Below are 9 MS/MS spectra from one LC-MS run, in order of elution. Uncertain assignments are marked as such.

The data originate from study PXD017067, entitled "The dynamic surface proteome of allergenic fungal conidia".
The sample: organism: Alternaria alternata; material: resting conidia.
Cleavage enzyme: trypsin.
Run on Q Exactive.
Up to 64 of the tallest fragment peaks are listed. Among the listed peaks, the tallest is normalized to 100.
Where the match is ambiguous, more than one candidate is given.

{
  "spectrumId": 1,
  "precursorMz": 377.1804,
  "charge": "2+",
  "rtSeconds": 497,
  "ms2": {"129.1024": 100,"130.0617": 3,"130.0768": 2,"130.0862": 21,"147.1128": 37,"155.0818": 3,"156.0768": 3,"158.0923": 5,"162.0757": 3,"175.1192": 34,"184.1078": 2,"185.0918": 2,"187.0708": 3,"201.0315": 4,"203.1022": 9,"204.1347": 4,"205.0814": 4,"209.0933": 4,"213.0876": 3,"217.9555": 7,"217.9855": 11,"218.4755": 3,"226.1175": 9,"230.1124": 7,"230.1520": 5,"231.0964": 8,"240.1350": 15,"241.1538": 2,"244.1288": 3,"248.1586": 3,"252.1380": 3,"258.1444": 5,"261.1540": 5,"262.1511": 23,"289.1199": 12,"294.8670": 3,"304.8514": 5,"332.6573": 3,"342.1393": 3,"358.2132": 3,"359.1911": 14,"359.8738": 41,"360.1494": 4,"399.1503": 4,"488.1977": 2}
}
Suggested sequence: unidentified

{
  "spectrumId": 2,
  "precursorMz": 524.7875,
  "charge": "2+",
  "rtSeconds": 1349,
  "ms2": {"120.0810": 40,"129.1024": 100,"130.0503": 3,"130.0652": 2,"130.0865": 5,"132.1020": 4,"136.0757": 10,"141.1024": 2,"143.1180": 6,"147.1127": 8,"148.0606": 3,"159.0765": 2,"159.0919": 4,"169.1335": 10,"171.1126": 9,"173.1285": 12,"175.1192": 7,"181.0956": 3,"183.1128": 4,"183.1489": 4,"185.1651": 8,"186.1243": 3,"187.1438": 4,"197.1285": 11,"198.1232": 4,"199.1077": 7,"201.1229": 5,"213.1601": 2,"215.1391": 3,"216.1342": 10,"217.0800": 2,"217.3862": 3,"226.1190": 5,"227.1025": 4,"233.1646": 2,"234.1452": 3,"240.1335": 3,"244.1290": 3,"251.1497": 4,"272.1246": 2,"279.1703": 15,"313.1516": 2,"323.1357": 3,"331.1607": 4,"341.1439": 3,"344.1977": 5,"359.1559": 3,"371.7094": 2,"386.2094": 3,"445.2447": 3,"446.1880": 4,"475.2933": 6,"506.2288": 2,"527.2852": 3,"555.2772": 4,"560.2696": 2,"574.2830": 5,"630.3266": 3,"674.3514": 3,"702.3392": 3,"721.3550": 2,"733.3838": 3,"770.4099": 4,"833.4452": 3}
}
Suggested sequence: not identified

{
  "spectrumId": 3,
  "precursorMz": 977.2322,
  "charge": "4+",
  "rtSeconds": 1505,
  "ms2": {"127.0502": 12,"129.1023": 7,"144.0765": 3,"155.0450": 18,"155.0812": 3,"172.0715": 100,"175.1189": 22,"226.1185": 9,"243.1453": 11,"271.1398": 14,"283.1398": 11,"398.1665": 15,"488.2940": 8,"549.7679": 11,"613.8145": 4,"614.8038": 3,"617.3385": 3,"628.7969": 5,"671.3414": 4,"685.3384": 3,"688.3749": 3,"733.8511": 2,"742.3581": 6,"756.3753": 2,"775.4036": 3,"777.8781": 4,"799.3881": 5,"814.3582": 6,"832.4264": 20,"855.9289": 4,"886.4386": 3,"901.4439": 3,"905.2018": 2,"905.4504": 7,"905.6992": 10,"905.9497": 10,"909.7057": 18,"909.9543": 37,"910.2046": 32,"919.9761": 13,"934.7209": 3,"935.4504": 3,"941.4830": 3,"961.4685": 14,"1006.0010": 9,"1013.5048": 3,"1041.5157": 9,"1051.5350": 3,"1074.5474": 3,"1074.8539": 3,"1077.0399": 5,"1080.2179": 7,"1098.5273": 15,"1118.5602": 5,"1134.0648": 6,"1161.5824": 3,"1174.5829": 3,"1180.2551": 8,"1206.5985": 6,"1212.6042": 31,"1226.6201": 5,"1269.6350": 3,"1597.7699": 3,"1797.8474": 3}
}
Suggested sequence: no confident match

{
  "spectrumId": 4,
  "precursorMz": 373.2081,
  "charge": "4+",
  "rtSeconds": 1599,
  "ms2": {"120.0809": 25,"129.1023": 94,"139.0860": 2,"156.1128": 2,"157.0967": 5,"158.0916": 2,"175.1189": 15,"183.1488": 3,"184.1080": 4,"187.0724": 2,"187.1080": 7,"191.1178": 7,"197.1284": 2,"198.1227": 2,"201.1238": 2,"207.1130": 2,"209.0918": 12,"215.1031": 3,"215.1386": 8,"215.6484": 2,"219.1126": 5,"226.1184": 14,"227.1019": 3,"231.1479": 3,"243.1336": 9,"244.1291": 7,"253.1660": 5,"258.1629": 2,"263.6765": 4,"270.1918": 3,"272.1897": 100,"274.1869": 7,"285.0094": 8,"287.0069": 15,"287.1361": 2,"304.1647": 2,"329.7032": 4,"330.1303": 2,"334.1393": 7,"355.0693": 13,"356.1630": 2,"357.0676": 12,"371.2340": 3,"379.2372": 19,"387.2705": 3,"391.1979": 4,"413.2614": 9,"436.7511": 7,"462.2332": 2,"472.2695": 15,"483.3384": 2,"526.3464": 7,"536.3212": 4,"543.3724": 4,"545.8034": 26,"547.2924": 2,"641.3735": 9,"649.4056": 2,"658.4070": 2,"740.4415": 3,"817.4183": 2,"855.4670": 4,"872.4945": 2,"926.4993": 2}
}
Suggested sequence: unassigned

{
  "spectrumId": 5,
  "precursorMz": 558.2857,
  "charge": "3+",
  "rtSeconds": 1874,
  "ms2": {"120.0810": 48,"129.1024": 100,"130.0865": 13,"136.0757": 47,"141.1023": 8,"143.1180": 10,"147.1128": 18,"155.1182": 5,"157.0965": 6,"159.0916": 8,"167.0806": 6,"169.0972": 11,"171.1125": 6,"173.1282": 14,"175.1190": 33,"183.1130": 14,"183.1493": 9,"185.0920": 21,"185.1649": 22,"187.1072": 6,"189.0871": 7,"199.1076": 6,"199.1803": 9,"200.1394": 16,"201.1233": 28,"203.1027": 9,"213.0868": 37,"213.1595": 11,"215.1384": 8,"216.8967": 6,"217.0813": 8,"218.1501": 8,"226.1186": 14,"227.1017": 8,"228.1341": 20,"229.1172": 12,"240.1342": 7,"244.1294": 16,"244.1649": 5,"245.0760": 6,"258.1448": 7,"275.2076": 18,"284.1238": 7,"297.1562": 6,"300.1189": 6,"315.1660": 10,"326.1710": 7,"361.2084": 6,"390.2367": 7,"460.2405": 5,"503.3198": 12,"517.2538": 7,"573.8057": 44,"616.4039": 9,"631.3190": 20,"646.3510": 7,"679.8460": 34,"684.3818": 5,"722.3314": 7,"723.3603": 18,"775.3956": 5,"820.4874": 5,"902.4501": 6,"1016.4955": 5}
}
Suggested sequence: none found

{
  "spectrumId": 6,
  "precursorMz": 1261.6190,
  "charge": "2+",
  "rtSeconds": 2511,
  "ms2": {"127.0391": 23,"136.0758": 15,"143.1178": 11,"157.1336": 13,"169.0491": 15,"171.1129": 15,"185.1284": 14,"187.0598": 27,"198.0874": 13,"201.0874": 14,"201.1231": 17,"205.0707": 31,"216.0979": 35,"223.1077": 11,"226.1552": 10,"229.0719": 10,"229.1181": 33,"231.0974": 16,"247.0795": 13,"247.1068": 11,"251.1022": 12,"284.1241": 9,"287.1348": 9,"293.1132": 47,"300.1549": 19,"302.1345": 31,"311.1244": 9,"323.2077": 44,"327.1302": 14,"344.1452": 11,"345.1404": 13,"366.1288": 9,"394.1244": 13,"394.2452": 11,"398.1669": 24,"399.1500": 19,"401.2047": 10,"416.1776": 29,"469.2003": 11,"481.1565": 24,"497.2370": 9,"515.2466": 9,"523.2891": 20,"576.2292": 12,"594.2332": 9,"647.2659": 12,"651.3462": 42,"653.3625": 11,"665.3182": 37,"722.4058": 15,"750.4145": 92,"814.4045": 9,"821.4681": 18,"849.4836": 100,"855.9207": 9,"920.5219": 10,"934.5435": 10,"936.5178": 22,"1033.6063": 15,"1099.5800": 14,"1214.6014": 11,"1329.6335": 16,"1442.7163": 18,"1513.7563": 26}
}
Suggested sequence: none found

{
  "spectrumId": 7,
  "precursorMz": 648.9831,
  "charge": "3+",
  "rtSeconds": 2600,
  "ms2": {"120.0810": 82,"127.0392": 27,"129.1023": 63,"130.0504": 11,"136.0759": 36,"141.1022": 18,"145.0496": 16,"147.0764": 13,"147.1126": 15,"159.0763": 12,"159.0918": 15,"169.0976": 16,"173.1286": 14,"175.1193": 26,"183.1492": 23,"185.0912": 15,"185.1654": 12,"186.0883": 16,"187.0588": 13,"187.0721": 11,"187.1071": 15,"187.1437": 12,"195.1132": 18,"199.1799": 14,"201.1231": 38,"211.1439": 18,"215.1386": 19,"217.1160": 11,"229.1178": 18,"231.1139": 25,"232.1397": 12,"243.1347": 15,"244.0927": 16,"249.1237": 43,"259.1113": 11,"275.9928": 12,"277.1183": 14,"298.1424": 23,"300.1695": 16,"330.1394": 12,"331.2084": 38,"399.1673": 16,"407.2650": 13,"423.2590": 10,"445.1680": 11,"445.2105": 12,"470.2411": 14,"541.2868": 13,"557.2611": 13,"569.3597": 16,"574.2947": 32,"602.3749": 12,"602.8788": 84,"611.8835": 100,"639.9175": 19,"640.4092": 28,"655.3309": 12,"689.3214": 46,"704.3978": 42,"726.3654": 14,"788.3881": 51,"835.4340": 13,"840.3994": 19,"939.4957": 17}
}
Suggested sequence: unassigned

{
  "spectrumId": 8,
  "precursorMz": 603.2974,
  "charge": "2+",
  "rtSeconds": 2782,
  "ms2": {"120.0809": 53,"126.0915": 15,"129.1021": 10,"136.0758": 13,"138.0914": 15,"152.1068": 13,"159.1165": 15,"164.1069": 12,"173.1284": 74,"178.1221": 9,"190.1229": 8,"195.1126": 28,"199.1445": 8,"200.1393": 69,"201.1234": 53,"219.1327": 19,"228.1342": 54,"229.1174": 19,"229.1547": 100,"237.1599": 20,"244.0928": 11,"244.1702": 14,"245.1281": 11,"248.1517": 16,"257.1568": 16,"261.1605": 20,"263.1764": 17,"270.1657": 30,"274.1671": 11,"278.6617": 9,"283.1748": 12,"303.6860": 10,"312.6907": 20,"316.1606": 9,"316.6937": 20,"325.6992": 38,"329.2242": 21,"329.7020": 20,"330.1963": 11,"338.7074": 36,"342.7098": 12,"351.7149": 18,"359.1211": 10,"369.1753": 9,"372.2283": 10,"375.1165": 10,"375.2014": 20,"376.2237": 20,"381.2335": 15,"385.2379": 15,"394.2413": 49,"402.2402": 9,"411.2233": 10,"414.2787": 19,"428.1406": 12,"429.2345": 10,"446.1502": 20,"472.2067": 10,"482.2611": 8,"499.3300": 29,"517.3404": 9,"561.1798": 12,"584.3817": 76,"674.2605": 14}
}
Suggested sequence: none found

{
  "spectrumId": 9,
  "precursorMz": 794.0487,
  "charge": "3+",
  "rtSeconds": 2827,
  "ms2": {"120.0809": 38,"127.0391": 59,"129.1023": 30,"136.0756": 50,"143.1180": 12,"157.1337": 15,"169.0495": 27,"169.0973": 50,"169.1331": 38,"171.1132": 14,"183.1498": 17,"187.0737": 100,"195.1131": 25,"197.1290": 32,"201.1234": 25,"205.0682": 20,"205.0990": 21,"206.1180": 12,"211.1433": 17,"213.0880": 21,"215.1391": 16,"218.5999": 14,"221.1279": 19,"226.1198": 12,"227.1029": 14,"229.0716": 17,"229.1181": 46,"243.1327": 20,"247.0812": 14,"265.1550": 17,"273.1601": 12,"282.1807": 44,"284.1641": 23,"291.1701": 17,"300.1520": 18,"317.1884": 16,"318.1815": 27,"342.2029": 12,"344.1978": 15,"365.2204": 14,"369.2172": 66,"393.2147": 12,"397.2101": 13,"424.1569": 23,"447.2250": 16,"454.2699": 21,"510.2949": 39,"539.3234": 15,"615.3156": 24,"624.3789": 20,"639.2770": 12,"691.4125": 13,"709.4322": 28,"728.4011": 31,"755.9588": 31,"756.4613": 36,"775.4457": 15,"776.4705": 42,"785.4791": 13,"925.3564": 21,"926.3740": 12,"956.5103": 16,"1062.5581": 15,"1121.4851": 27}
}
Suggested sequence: no reliable match